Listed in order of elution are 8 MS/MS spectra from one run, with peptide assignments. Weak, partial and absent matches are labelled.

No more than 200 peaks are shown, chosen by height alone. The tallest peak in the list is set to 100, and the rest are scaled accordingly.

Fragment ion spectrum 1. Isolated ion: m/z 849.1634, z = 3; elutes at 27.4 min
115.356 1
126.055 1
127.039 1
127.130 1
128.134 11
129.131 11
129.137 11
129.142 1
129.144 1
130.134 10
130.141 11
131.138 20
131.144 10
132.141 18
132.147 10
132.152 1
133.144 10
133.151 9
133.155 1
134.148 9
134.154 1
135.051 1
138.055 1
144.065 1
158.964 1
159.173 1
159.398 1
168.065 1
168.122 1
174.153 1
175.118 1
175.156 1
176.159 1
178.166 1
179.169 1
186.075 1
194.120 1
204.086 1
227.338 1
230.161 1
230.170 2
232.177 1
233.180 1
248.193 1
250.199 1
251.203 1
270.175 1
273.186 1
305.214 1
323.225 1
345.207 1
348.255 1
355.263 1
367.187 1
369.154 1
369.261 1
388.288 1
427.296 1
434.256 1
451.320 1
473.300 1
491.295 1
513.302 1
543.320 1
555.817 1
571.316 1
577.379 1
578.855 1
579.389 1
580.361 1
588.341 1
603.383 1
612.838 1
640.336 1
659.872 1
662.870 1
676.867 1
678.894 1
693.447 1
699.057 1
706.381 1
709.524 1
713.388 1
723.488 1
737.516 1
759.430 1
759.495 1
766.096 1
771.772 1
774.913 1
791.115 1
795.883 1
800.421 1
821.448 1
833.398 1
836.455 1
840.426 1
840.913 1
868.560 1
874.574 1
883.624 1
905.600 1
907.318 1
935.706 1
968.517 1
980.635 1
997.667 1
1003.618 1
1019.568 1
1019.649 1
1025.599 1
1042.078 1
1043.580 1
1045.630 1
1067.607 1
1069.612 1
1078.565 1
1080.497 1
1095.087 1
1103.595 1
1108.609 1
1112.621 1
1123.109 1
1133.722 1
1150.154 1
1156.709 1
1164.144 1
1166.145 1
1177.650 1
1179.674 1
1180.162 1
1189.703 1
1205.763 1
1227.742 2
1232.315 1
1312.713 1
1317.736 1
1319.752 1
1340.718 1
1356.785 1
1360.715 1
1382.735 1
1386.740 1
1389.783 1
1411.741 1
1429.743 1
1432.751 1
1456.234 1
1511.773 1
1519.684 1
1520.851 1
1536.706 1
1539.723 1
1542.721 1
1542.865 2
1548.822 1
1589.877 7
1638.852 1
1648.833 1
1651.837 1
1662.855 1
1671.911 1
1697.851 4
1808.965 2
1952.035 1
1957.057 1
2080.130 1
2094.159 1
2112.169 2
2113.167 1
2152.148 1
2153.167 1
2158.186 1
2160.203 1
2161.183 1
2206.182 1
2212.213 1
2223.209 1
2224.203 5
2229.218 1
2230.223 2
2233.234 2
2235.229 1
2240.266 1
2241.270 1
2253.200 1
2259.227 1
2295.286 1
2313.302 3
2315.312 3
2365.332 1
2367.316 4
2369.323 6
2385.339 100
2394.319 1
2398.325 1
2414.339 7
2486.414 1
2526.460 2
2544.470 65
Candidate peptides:
- [+304.2071]-K[+304.2071]HEWEAHNK[+304.2071]K[+304.2071] + a sodium ion in place of a proton (+21.982 Da) (site open)	40%
Precursor neutral mass: 2544.468 Da
What each peak is:
y1	451.320
y2	883.624
y3	997.667
y5	1205.763
y5++	603.383
y6	1356.785
y6++	678.894
y7	1542.865
y8	1671.911
y8++	836.455
y9	1808.965
b1	737.516
b1++	369.261
b2	874.574
b3	1003.618
b4	1189.703
b5	1340.718
b6++	706.381
b7	1548.822
b7++	774.913
b8	1662.855
y3-NH3	980.635
a1	709.524
whole tag	305.214
tag reporter	127.130
tag reporter	128.134
tag reporter	129.131
tag reporter	129.137
tag reporter	129.142
tag reporter	129.144
tag reporter	130.134
tag reporter	130.141
tag reporter	131.138
tag reporter	131.144
tag reporter	132.141
tag reporter	132.147
tag reporter	132.152
tag reporter	133.144
tag reporter	133.151
tag reporter	133.155
tag reporter	134.148
tag reporter	134.154

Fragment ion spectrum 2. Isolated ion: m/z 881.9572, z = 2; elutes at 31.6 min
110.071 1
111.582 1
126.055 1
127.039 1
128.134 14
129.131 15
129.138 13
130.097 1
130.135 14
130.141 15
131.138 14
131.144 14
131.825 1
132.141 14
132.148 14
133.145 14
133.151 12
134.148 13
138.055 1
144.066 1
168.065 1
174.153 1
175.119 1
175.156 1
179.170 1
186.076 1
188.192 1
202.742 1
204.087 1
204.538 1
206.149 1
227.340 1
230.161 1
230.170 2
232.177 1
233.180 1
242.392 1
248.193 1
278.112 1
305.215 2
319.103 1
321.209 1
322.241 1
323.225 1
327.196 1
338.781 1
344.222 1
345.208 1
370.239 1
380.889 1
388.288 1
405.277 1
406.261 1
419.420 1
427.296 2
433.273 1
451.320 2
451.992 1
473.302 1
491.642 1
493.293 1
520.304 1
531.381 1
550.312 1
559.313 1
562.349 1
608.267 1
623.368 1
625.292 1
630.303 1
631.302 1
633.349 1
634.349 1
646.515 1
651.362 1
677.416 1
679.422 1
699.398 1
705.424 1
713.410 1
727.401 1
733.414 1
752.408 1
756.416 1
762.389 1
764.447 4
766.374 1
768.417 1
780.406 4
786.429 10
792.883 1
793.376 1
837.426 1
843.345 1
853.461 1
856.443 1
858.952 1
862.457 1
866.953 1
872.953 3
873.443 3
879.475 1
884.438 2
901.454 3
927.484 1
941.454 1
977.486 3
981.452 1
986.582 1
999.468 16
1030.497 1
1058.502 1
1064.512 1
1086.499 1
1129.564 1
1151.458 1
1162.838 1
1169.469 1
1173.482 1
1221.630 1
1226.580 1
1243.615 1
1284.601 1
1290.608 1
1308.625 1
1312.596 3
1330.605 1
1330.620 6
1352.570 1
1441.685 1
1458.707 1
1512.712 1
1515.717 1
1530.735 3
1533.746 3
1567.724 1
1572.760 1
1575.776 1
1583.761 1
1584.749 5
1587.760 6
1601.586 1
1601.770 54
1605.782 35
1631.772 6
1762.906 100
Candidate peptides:
- [+304.2071]-QSNVEDSPEK[+304.2071], carrying a sodium ion in place of a proton (+21.982 Da) at an undetermined site	75%
Precursor neutral mass: 1761.900 Da
What each peak is:
y1	451.320
y3	677.416
y4	764.447
y5	901.454
y6	1030.497
y7	1129.564
y8	1243.615
b1	433.273
b2	520.304
b3	634.349
b4	733.414
b5	862.457
b6	999.468
b7	1086.499
b9	1312.596
y2-H2O	562.349
y5-NH3	884.438
y8-NH3	1226.580
b6-H2O	981.452
a1	405.277
a4	705.424
a7	1058.502
a9	1284.601
precursor-H2O++	872.953
precursor-NH3++	873.443
precursor	1762.906
whole tag	305.215
tag reporter	128.134
tag reporter	129.131
tag reporter	129.138
tag reporter	130.135
tag reporter	130.141
tag reporter	131.138
tag reporter	131.144
tag reporter	132.141
tag reporter	132.148
tag reporter	133.145
tag reporter	133.151
tag reporter	134.148

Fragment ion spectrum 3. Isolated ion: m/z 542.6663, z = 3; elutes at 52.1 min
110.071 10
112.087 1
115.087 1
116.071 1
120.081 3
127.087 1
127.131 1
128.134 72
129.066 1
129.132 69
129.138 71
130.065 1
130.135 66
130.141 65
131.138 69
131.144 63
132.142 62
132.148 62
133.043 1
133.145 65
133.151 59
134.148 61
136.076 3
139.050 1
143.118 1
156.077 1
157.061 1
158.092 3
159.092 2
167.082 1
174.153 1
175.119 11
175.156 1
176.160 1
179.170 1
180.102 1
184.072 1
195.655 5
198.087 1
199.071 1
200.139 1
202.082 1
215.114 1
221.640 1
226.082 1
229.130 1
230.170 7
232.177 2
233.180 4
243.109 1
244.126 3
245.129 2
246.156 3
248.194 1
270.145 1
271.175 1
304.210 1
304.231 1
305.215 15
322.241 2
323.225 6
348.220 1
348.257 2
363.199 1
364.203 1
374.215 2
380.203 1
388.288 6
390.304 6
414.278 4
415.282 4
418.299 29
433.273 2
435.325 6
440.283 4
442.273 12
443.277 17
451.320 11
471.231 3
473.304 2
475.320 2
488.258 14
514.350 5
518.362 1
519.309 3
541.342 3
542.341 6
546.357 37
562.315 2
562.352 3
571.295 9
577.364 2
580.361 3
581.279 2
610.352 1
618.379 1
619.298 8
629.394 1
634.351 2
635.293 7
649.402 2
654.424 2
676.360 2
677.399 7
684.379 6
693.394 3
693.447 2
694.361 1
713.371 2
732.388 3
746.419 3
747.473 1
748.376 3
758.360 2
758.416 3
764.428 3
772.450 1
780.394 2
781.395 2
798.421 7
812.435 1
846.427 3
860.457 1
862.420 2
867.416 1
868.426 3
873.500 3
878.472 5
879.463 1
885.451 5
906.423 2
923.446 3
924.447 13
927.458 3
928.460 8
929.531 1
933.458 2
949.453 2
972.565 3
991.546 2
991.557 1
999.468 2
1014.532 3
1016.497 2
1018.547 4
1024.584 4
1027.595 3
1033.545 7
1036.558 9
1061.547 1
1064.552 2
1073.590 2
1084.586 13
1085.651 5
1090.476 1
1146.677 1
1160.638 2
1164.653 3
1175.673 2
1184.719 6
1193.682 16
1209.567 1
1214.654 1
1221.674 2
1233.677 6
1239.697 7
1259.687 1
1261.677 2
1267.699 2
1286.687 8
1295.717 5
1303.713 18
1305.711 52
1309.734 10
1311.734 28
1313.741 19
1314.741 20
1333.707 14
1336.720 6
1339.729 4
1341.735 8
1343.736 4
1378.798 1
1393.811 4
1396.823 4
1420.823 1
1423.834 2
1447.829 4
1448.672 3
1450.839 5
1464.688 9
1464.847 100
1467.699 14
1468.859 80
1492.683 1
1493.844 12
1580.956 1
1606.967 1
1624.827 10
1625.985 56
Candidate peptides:
- [+304.2071]-HVLVTLGEK[+304.2071] and a sodium ion in place of a proton (+21.982 Da), position not fixed by the fragments	30%
Precursor neutral mass: 1624.977 Da
What each peak is:
y1	451.320
y4	772.450
y5	873.500
y6	972.565
y7	1085.651
y8	1184.719
b1	442.273
b1++	221.640
b2++	271.175
b3	654.424
b8	1175.673
a1	414.278
precursor	1625.985
imm(H)	110.071
whole tag	305.215
tag reporter	127.131
tag reporter	128.134
tag reporter	129.132
tag reporter	129.138
tag reporter	130.135
tag reporter	130.141
tag reporter	131.138
tag reporter	131.144
tag reporter	132.142
tag reporter	132.148
tag reporter	133.145
tag reporter	133.151
tag reporter	134.148

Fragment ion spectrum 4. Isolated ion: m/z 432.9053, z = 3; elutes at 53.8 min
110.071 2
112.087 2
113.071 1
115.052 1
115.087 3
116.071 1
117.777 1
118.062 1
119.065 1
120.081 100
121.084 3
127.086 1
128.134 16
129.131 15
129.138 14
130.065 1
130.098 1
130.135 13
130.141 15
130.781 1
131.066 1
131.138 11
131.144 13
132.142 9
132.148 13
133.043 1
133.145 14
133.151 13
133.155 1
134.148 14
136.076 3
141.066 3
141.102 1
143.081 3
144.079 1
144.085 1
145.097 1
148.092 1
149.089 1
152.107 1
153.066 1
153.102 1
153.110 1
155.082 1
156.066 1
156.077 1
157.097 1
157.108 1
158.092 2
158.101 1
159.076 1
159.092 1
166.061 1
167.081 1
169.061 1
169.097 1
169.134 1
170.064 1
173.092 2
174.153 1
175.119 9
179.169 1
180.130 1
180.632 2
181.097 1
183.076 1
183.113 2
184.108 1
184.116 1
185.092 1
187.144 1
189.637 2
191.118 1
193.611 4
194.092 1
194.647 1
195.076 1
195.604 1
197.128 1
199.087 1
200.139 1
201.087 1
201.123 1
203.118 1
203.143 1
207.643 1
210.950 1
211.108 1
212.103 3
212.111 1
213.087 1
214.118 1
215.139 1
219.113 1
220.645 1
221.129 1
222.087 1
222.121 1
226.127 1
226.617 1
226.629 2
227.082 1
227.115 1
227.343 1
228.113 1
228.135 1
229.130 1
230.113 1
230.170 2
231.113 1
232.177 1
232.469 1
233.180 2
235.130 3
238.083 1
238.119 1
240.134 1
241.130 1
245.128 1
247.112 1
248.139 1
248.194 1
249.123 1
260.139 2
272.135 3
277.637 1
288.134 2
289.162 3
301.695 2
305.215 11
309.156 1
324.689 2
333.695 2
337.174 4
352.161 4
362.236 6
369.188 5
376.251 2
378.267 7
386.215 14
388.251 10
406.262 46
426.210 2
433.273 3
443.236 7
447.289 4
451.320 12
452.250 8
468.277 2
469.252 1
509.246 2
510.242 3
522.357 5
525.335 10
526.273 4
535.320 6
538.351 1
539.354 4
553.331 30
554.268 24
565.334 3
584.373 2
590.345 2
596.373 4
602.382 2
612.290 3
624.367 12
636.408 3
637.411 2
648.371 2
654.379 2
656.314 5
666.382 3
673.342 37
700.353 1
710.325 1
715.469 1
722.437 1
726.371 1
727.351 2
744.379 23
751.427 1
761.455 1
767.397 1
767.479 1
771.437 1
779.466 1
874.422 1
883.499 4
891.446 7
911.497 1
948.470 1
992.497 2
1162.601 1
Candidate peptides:
- [+304.2071]-TFAFT[-18.0106]GPNR	90%
Modified residues: a TMTpro tag on the N-terminus and dehydration on T5
Share of listed intensity explained: 73%
Source protein: NADH dehydrogenase [ubiquinone] 1 alpha subcomplex subunit 9, mitochondrial (Ndufa9, Q5BK63)
Protein positions: 262-270
Precursor neutral mass: 1295.694 Da
What each peak is:
y1	175.119
y2	289.162
y3	386.215
y3++	193.611
y4	443.236
y4++	222.121
y5	526.273
y6	673.342
y6++	337.174
y7	744.379
y8	891.446
b1	406.262
b2	553.331
b3	624.367
b4	771.437
b6	911.497
y1-H2O	157.108
y1-NH3	158.092
y2-NH3	272.135
y3-NH3	369.188
y4-NH3	426.210
y5-NH3	509.246
y6-NH3	656.314
y7-H2O	726.371
y7-NH3	727.351
y8-NH3	874.422
b2-H2O	535.320
a1	378.267
a2	525.335
a3	596.373
a6	883.499
int T[-18.0106]G-CO	113.071
int GP-CO	127.086
int T[-18.0106]G	141.066
int GP	155.082
int PN-CO	184.108
int FA-CO	191.118
int FT[-18.0106]-CO	203.118
int PN	212.103
int FA	219.113
int FT[-18.0106]	231.113
int T[-18.0106]GP	238.119
int FT[-18.0106]G	288.134
int T[-18.0106]GPN	352.161
imm(R-NH3)	112.087
imm(F)	120.081
whole tag	305.215
tag reporter	128.134
tag reporter	129.131
tag reporter	129.138
tag reporter	130.135
tag reporter	130.141
tag reporter	131.138
tag reporter	131.144
tag reporter	132.142
tag reporter	132.148
tag reporter	133.145
tag reporter	133.151
tag reporter	133.155
tag reporter	134.148
imm(F) M+1	121.084

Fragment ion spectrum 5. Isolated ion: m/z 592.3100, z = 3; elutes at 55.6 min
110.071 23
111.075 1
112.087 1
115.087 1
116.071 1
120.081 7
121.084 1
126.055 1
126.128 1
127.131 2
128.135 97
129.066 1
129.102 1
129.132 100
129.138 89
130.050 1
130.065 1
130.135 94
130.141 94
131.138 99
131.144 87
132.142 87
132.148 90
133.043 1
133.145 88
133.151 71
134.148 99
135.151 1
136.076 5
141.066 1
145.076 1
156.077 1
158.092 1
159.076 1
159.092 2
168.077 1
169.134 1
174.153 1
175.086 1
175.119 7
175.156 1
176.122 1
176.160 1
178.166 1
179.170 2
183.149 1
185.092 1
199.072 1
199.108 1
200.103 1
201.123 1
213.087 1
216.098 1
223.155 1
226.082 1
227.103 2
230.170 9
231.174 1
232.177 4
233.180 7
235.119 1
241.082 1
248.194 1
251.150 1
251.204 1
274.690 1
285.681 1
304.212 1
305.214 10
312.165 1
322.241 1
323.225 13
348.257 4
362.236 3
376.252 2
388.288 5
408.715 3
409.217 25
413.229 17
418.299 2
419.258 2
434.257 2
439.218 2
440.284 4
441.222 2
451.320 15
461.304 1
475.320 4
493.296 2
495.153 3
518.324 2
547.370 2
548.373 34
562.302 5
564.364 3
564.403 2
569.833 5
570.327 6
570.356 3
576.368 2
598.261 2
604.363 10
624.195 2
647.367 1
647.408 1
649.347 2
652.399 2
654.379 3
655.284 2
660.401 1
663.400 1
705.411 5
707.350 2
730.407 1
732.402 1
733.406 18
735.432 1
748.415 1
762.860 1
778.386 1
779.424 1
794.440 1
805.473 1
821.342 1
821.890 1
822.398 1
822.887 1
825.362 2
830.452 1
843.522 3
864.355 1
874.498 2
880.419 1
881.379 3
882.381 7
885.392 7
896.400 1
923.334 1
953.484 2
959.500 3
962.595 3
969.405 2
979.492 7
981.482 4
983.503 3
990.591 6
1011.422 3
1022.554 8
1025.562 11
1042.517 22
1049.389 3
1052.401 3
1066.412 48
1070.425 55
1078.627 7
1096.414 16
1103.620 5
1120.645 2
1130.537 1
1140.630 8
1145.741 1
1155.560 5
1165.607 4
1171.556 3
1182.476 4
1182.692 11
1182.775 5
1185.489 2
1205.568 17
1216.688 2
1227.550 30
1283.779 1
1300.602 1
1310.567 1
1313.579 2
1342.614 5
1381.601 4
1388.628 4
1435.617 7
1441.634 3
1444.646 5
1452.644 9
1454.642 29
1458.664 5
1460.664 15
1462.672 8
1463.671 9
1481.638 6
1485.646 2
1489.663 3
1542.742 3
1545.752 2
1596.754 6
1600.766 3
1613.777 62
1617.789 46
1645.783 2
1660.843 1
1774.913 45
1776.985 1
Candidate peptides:
- [+304.2071]-GLEEPEMDPK[+304.2071], carrying a sodium ion in place of a proton (+21.982 Da) at an undetermined site	90%
Source protein: Heterogeneous nuclear ribonucleoprotein U-like protein 2 (Hnrnpul2, A6HZV0)
Protein positions: 508-517
Precursor neutral mass: 1773.908 Da
What each peak is:
y1	451.320
y2	548.373
y2++	274.690
y4++	408.715
y6	1042.517
y7	1171.556
y8	1300.602
y9++	707.350
b1	362.236
b2	475.320
b3	604.363
b4	733.406
b5	830.452
b6	959.500
b8	1227.550
a3	576.368
a4	705.411
precursor	1774.913
whole tag	305.214
tag reporter	126.128
tag reporter	127.131
tag reporter	128.135
tag reporter	129.132
tag reporter	129.138
tag reporter	130.135
tag reporter	130.141
tag reporter	131.138
tag reporter	131.144
tag reporter	132.142
tag reporter	132.148
tag reporter	133.145
tag reporter	133.151
tag reporter	134.148
tag reporter	135.151

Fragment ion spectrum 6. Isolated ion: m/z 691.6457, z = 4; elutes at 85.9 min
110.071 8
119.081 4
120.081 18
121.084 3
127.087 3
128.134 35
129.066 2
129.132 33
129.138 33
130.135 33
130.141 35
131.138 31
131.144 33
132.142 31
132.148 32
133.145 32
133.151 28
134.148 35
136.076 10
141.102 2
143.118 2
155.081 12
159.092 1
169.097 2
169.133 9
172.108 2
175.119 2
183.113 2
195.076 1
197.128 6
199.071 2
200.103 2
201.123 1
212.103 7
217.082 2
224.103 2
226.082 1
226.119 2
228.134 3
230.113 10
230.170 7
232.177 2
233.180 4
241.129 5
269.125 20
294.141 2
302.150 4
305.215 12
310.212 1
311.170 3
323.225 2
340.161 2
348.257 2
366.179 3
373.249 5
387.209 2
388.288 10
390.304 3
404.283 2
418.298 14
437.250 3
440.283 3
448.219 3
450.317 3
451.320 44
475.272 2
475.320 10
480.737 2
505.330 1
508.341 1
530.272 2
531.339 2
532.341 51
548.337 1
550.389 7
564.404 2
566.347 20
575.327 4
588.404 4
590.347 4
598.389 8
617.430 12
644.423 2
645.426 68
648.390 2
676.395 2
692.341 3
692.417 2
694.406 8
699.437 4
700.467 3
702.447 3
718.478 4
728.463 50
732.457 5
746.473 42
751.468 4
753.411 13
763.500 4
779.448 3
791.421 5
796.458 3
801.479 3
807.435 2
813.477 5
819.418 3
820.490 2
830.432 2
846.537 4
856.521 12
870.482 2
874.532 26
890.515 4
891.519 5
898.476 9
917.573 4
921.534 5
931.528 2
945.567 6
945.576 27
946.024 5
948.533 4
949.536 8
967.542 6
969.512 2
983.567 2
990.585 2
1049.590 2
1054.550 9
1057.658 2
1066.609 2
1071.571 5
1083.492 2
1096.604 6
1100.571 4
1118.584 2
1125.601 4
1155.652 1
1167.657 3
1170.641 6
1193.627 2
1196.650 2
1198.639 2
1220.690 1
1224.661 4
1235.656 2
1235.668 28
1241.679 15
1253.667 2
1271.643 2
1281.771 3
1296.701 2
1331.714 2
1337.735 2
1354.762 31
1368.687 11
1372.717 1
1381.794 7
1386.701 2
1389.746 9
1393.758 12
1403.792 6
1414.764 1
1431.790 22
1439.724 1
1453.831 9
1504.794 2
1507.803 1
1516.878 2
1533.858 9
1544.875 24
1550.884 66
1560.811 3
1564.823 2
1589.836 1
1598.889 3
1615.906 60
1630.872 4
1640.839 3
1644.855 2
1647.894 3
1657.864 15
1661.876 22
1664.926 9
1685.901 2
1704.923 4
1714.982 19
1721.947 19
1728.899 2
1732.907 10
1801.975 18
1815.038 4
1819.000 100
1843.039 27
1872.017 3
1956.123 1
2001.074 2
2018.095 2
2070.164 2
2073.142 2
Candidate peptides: not identified
Precursor neutral mass: 2762.554 Da

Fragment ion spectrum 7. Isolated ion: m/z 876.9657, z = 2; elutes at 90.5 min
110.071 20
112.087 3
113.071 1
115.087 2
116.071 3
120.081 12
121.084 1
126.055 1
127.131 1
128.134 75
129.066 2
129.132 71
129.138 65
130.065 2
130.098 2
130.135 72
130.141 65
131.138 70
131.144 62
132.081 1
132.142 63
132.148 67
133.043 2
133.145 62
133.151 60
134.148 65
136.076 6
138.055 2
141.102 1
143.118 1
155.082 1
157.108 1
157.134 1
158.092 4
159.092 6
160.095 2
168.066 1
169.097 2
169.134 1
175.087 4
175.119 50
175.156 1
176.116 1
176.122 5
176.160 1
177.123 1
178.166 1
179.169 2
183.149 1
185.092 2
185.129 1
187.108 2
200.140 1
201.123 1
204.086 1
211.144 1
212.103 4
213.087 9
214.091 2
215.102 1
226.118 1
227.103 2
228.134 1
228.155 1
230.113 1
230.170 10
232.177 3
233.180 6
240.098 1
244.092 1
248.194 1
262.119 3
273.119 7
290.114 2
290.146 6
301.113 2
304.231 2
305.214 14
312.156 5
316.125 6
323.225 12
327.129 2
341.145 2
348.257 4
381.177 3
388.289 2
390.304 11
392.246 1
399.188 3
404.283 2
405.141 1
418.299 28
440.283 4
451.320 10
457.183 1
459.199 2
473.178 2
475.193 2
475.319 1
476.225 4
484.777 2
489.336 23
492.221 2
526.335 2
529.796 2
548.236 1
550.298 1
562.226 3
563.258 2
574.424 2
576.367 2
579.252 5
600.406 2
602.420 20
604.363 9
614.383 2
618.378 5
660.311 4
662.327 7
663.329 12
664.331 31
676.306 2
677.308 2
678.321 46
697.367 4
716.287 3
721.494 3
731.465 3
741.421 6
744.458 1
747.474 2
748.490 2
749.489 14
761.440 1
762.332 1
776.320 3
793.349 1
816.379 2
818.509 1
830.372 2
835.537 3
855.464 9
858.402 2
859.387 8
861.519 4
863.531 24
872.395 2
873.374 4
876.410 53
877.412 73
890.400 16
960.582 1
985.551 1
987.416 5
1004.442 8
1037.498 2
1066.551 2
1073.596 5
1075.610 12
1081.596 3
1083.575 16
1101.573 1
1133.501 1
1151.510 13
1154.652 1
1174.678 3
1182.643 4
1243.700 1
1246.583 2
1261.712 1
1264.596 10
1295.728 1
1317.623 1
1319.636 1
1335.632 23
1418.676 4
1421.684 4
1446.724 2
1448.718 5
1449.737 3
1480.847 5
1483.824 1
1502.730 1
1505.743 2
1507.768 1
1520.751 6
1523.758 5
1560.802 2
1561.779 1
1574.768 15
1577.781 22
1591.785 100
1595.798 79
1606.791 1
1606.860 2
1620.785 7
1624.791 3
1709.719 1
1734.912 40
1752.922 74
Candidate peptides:
- [+304.2071]-LALFNPDVSW[+15.9949]DR	45%
Precursor neutral mass: 1751.917 Da
What each peak is:
y1	175.119
y2	290.146
y3	492.221
y4	579.252
y5	678.321
y6	793.349
y7	890.400
y8	1004.442
y9	1151.510
y10	1264.596
y11	1335.632
b1	418.299
b2	489.336
b3	602.420
b4	749.489
b5	863.531
b6	960.582
b7	1075.610
b8	1174.678
b9	1261.712
y1-H2O	157.108
y1-NH3	158.092
y2-NH3	273.119
y3-NH3	475.193
y4-NH3	562.226
y5-H2O	660.311
y6-NH3	776.320
y7-H2O	872.395
y7-NH3	873.374
y8-NH3	987.416
y9-H2O	1133.501
y10-H2O	1246.583
y11-H2O	1317.623
b9-H2O	1243.700
b11-H2O	1560.802
b11-NH3	1561.779
a1	390.304
a3	574.424
a4	721.494
a5	835.537
precursor	1752.922
int PDV	312.156
int NPD	327.129
int PDVS	399.188
int SW[+15.9949]D	405.141
int PDVSW[+15.9949]D	716.287
imm(R-NH3)	112.087
imm(F)	120.081
imm(W)	159.092
whole tag	305.214
tag reporter	127.131
tag reporter	128.134
tag reporter	129.132
tag reporter	129.138
tag reporter	130.135
tag reporter	130.141
tag reporter	131.138
tag reporter	131.144
tag reporter	132.142
tag reporter	132.148
tag reporter	133.145
tag reporter	133.151
tag reporter	134.148
imm(F) M+1	121.084
imm(W) M+1	160.095
y1 M+1	176.122
y1 M+2	177.123

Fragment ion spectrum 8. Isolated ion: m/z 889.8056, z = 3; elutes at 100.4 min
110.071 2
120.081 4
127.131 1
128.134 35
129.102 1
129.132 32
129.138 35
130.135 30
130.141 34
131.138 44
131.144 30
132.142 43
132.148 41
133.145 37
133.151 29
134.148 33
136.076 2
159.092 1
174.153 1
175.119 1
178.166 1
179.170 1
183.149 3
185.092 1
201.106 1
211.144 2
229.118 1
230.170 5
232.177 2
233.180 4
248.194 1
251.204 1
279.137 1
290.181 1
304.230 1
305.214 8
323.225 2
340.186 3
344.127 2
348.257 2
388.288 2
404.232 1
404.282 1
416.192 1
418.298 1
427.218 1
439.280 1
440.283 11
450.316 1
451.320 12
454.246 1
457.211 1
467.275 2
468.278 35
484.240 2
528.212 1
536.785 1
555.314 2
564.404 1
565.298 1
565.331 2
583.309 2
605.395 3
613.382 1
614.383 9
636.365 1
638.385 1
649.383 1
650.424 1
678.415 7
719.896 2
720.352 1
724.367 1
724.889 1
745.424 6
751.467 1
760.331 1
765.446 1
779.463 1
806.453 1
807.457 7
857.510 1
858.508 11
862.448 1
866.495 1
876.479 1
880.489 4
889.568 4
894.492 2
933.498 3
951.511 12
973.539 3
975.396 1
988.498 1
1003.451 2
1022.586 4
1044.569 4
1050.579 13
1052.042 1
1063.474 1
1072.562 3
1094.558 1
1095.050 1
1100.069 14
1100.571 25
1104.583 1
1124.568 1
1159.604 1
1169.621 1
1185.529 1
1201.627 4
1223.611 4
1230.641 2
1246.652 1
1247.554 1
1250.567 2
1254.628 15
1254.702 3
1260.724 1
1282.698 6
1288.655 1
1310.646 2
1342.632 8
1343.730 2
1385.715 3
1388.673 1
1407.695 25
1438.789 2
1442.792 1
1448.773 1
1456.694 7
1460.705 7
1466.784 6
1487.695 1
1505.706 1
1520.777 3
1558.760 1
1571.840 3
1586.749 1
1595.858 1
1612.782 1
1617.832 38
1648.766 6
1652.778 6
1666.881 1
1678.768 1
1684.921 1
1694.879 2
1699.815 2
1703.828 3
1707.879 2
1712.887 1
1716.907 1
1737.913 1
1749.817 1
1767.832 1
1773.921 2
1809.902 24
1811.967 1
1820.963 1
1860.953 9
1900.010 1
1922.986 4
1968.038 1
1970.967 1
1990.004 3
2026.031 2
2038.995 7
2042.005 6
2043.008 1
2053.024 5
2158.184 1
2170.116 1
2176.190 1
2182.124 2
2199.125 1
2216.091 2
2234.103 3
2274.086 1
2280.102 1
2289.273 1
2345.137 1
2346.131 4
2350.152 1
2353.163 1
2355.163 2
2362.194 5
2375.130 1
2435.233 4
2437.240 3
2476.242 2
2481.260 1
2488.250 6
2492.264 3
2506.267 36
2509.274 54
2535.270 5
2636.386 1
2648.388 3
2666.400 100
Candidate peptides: unassigned
Precursor neutral mass: 2666.395 Da

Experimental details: Species: Rattus norvegicus. Peptides were produced with trypsin as the protease. The mass spectrometer was Q Exactive HF.